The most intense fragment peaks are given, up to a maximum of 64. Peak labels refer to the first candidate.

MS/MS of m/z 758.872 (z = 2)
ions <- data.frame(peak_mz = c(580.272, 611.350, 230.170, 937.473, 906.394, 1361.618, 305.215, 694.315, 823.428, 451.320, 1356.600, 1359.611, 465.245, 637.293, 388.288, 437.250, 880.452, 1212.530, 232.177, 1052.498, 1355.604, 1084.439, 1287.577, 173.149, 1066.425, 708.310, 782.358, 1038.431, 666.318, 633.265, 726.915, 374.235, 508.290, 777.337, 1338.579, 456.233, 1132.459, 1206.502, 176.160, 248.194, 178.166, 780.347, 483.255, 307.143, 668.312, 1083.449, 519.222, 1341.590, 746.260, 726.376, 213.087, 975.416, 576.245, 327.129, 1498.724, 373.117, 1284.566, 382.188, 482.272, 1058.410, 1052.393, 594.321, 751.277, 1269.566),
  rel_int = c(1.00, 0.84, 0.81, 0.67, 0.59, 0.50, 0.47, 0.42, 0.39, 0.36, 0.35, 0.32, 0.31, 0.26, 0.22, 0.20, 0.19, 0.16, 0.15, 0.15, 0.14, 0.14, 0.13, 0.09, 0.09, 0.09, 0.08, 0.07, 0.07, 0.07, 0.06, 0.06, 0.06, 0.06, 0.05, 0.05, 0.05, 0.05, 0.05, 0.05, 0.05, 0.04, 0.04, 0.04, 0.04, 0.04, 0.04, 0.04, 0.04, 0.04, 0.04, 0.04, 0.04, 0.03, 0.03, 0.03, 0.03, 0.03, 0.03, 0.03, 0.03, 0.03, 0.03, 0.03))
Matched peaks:
213.087 → PD internal
305.215 → whole tag
327.129 → DGGP internal
373.117 → PDC(+57.02) internal
437.250 → a1
451.320 → y1
465.245 → b1
580.272 → b2
594.321 → y2-NH3
611.350 → y2
637.293 → b3
666.318 → a4
694.315 → b4
726.376 → y3
823.428 → y4
880.452 → y5
906.394 → b6
937.473 → y6
1038.431 → a7
1052.498 → y7
1066.425 → b7
Putative IDs:
1. (+304.21)-C(+57.02)DGGPDC(+57.02)K(+304.21) (confidence 99%)
PTMs: a TMTpro tag on the N-terminus, carbamidomethylation on C1, carbamidomethylation on C7 and a TMTpro tag on K8
Formula: C49[13C]14H103N13[15N]4O21S2
Monoisotopic mass: 1515.7307 Da
Intensity explained: 58%
Bond coverage: 7 of 7

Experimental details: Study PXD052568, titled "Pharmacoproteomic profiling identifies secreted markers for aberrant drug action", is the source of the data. The sample under study is from Homo sapiens. Recorded for this sample: strain: HepaRG. Cleaved with trypsin.